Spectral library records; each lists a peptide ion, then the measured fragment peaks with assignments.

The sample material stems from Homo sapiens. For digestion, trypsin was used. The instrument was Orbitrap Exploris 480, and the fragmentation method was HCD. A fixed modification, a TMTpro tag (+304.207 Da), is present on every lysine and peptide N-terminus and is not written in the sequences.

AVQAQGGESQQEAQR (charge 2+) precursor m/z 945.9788
117.794 7
158.093 9 y1-NH3
175.119 52 y1
198.087 8
200.103 8 internal QA
230.170 44
233.181 13
269.124 8
280.831 6
286.151 8 y2-NH3
303.177 10 y2
305.215 32 tag ion
311.136 7 internal QEA-H2O
329.146 8 internal QEA
348.257 34 a1
368.158 7
369.140 8
374.215 46 y3
376.252 100 b1
425.179 7
447.326 16 a2
475.320 48 b2
492.345 7
522.355 8
554.220 7
575.383 15 a3
581.395 15
603.379 43 b3
631.317 11 y5
652.431 17
674.416 32 b4
717.456 7
759.375 10 y6
786.335 7
798.540 11
802.474 19 b5
846.407 42 y7
859.499 8 b6
873.583 9
912.488 13
915.592 8
927.590 11
928.594 22
1089.491 37 y10
1217.555 18 y11
1288.586 44 y12
1398.639 8 y13-H2O
1399.623 8 y13-NH3
1400.619 8 y13-NH3+i
1416.646 30 y13
1515.703 27 y14
1586.756 10
1661.795 12
1712.817 16
1716.826 18
1718.824 22
1726.053 7
1729.826 25
1730.825 55
1733.827 43
1734.840 59
1735.842 74
1764.856 7
1898.327 7
Confidence: 0.99

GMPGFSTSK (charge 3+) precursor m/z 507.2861
110.071 9
116.071 6
120.081 100 imm F
125.071 2
136.076 2
143.082 6
153.066 2
155.082 9 internal PG
161.092 7 internal ST-CO
169.134 2
171.077 7 internal ST-H2O
175.119 4
189.087 3 internal ST
207.113 1 internal FS-CO
212.103 1
217.097 1 internal FS-H2O
230.170 8
232.177 2
233.180 3
235.108 1 internal FS
269.680 1 y2(2+)
274.155 4
302.150 1 internal PGF
302.193 2
305.215 10 tag ion
322.188 1
323.226 2
334.242 1 a1
345.709 3
361.233 2
362.236 27 b1
371.172 3
376.287 1
388.288 4
404.283 2
405.278 2
408.260 1
417.298 1
436.255 3
442.273 3
450.316 1
451.320 27 y1
461.305 1
465.282 14 a2
492.273 3
493.277 59 b2
495.273 1
497.236 2
520.341 2 y2-H2O
537.350 1
538.352 28 y2
590.328 2 b3
595.374 2
619.356 5 a4
639.400 8 y3
646.348 3
647.351 48 b4
649.349 1
690.411 6
726.432 5 y4
766.424 7 a5
794.420 5 b5
863.441 2 b6-H2O
1116.709 1
Confidence: 0.99